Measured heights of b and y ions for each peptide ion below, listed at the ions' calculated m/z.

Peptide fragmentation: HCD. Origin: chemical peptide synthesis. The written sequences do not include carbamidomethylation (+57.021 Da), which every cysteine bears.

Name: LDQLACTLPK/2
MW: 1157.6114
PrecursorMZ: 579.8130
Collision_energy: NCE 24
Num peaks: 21
147.113 5 y1
229.118 23 b2
244.166 53 y2
309.668 1 y5^2+
345.186 2 y6^2+
357.177 56 b3
357.250 7 y3
458.297 8 y4
465.758 34 y8^2+
470.261 17 b4
523.271 8 y9^2+
541.298 8 b5
618.328 37 y5
689.365 100 y6
701.329 2 b6
802.376 4 b7
802.449 61 y7
915.460 10 b8
930.508 26 y8
1012.513 1 b9
1045.535 21 y9

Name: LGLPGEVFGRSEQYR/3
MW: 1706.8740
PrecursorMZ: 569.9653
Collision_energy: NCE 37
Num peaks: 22
171.113 10 b2
175.119 10 y1
284.197 2 b3
338.182 2 y2
381.250 1 b4
419.712 1 y6^2+
448.223 3 y7^2+
466.241 5 y3
521.757 8 y8^2+
571.291 17 y9^2+
595.283 1 y4
635.812 11 y10^2+
664.323 61 y11^2+
682.315 4 y5
712.849 100 y12^2+
769.392 3 y13^2+
797.902 14 y14^2+
895.438 1 y7
1042.506 1 y8
1141.575 1 y9
1270.617 1 y10
1327.639 1 y11

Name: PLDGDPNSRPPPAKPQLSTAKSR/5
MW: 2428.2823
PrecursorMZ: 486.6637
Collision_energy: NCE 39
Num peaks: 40
175.119 32 y1
195.627 4 y3^2+
211.144 36 b2
231.145 6 y4^2+
262.151 40 y2
281.669 6 y5^2+
325.185 14 y6^2+
326.171 23 b3
329.858 19 y9^3+
381.727 6 y7^2+
383.193 8 b4
390.246 37 y3
445.756 12 y8^2+
460.937 3 y13^3+
461.283 40 y4
476.728 30 b9^2+
493.288 3 y14^3+
494.283 100 y9^2+
498.219 42 b5
525.254 15 b10^2+
558.330 10 y10^2+
562.331 40 y5
573.781 4 b11^2+
574.332 5 y16^3+
593.849 2 y11^2+
612.346 16 y17^3+
622.307 3 b12^2+
642.375 13 y12^2+
644.697 36 y18^3+
649.363 91 y6
657.826 4 b13^2+
690.902 14 y13^2+
702.047 4 y20^3+
739.428 9 y14^2+
762.447 81 y7
890.505 28 y8
952.448 2 b9
966.542 5 y18^2+
987.558 64 y9
1283.743 3 y12

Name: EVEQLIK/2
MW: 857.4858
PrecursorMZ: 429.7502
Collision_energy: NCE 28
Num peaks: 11
147.113 83 y1
229.118 7 b2
260.197 50 y2
315.695 4 y5^2+
365.229 3 y6^2+
373.281 40 y3
486.219 1 b4
501.340 39 y4
599.304 2 b5
630.382 100 y5
729.451 5 y6

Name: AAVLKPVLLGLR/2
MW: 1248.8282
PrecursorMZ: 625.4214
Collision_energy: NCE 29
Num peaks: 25
143.081 3 b2
175.119 2 y1
242.150 43 b3
288.203 1 y2
345.224 2 y3
355.234 10 b4
384.261 3 y7^2+
448.308 10 y8^2+
458.309 1 y4
481.823 1 b10^2+
483.329 1 b5
504.850 3 y9^2+
554.384 6 y10^2+
571.393 1 y5
580.382 1 b6
589.903 4 y11^2+
670.461 2 y6
679.450 1 b7
767.514 100 y7
895.609 19 y8
905.618 1 b9
962.640 1 b10
1008.693 10 y9
1075.724 1 b11
1107.761 1 y10

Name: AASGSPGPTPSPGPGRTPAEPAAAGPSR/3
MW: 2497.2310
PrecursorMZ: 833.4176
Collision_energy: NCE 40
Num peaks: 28
143.081 10 b2
175.119 18 y1
230.114 5 b3
287.135 4 b4
359.204 5 y3
363.698 3 y8^2+
374.167 3 b5
416.225 11 y4
487.262 8 y5
558.299 12 y6
629.337 5 y7
717.876 7 y15^2+
726.389 49 y8
746.387 8 y16^2+
786.892 14 b18^2+
794.913 53 y17^2+
838.429 19 y18^2+
855.432 4 y9
886.956 100 y19^2+
937.479 11 y20^2+
986.006 19 y21^2+
1006.495 6 b23^2+
1014.516 35 y22^2+
1023.522 20 y11
1063.043 55 y23^2+
1124.569 7 y12
1135.070 3 y25^2+
1572.776 4 b18

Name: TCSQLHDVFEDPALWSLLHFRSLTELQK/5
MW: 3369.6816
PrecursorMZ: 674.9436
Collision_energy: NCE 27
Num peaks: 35
147.113 9 y1
262.086 34 b2
275.171 3 y2
349.118 2 b3
364.163 8 b6^2+
388.255 3 y3
421.677 11 b7^2+
471.211 9 b8^2+
524.635 6 y13^3+
544.745 6 b9^2+
561.319 10 y9^2+
586.661 42 y14^3+
609.266 6 b10^2+
618.346 7 y5
624.356 25 y15^3+
629.849 24 y10^2+
666.780 74 b11^2+
680.386 42 y17^3+
686.391 32 y11^2+
715.306 17 b12^2+
718.728 9 y18^3+
742.933 29 y12^2+
750.825 47 b13^2+
761.743 5 y19^3+
786.449 98 y13^2+
807.367 14 b14^2+
810.765 8 y20^3+
843.788 4 y21^3+
879.489 100 y14^2+
936.031 27 y15^2+
941.415 7 b8
971.549 4 y16^2+
1020.075 10 y17^2+
1217.526 4 b10
1332.552 7 b11

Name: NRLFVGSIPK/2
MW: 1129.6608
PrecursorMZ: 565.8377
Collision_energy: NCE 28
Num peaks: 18
147.113 6 y1
244.166 100 y2
271.151 1 b2
344.200 1 b6^2+
357.250 2 y3
384.235 1 b3
387.716 3 b7^2+
430.766 1 y8^2+
444.282 1 y4
501.303 2 y5
531.304 2 b4
600.372 1 y6
630.372 3 b5
687.394 2 b6
747.440 1 y7
774.426 20 b7
860.524 18 y8
887.510 87 b8

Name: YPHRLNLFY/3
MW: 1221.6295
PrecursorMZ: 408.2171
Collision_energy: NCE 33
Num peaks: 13
182.081 100 y1
261.123 13 b2
329.150 2 y2
334.187 5 b5^2+
391.209 89 b6^2+
398.182 3 b3
442.234 4 y3
447.751 20 b7^2+
521.285 30 b8^2+
554.283 8 b4
667.367 6 b5
781.410 71 b6
894.494 27 b7

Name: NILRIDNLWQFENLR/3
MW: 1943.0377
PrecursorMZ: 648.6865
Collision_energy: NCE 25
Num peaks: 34
175.119 4 y1
228.134 11 b2
288.203 3 y2
339.682 5 y5^2+
341.218 1 b3
363.219 1 b6^2+
402.246 11 y3
403.711 6 y6^2+
420.240 8 b7^2+
476.782 10 b8^2+
496.751 14 y7^2+
497.319 3 b4
531.289 25 y4
553.293 1 y8^2+
569.822 14 b9^2+
610.404 2 b5
633.851 9 b10^2+
678.357 87 y5
707.385 3 b11^2+
725.430 8 b6
771.907 1 b12^2+
802.421 3 y12^2+
806.416 98 y6
828.928 1 b13^2+
839.473 35 b7
858.963 35 y13^2+
885.470 1 b14^2+
915.505 1 y14^2+
952.557 100 b8
992.495 26 y7
1105.579 1 y8
1138.637 19 b9
1219.622 1 y9
1266.695 4 b10

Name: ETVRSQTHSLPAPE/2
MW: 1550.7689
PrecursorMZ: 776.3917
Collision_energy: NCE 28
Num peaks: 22
148.060 1 y1
245.113 100 y2
316.150 5 y3
413.203 53 y4
470.236 5 b8^2+
513.752 15 b9^2+
526.287 7 y5
570.294 29 b10^2+
613.319 2 y6
618.820 16 b11^2+
654.339 74 b12^2+
661.347 1 y12^2+
701.358 3 b6
702.865 3 b13^2+
711.870 2 y13^2+
750.378 3 y7
802.405 5 b7
851.426 2 y8
939.464 12 b8
1026.496 10 b9
1139.580 66 b10
1307.670 18 b12